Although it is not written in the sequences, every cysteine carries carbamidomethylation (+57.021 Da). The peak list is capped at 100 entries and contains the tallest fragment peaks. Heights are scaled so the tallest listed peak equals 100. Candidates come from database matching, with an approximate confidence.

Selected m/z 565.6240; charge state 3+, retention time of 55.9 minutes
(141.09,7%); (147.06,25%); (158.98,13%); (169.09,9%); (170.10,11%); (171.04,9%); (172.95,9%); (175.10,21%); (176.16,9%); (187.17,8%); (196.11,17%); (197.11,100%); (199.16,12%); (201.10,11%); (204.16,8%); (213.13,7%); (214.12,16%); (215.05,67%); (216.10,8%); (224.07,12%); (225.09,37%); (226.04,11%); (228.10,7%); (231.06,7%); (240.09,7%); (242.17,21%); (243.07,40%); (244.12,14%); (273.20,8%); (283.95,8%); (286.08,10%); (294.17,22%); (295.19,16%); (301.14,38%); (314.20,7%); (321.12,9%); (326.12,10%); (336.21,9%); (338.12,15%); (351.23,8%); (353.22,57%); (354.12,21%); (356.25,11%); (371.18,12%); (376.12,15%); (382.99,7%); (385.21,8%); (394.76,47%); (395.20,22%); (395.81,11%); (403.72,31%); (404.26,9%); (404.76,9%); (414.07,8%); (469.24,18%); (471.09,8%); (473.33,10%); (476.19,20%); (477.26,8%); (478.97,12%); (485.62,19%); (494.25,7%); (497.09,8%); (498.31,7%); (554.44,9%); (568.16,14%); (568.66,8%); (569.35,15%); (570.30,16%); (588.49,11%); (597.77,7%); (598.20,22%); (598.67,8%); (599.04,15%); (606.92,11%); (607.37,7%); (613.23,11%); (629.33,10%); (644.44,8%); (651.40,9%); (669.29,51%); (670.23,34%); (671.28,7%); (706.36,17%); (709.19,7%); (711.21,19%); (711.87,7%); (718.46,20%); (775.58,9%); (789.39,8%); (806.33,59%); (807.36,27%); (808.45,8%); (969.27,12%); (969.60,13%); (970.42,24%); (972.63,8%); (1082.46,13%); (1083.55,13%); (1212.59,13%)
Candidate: ELQLELYHTVMYR, very strong
Molecular formula: C77H119N19O22S
Calculated monoisotopic mass: 1693.8498 Da
Precursor error: +0.2 ppm
Intensity explained: 33%
Bonds covered: 9 of 12
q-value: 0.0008
Protein: Chromodomain-helicase-DNA-binding protein 5 (CHD5, Q8TDI0)
Position in protein: 528-540
Taxon: Homo sapiens
Precursor neutral mass: 1693.850 Da
Order not fixed by the main ion series: E1-L2, L4-E5, L6-Y7
Ion assignments: 175.10 is y1, 338.12 is y2, 469.24 is y3, 568.16 is y4, 669.29 is y5, 806.33 is y6, 403.72 is y6^2, 1082.46 is y8, 243.07 is b2, 371.18 is b3, 613.23 is b5, 321.12 is y2-NH3, 394.76 is y6-H2O^2, 225.09 is b2-H2O, 353.22 is b3-H2O, 215.05 is a2, 807.36 is y6 13C

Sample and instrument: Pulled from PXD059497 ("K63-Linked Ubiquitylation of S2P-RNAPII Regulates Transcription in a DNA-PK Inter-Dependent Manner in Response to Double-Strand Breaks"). Material from Homo sapiens was analysed. Conditions of this sample: strain: U2OS; material: cell lysate immunoprecipitate; treatment: neocarzinostatin; time: 2 h; antibody: S2P-RNAPII; extract: immunoprecipitation, on-bead digestion. Protein cleavage by trypsin. The mass spectrometer used was Orbitrap Fusion Lumos, with HCD as the fragmentation method. Fragment masses are of low resolution, good to about 0.5 m/z.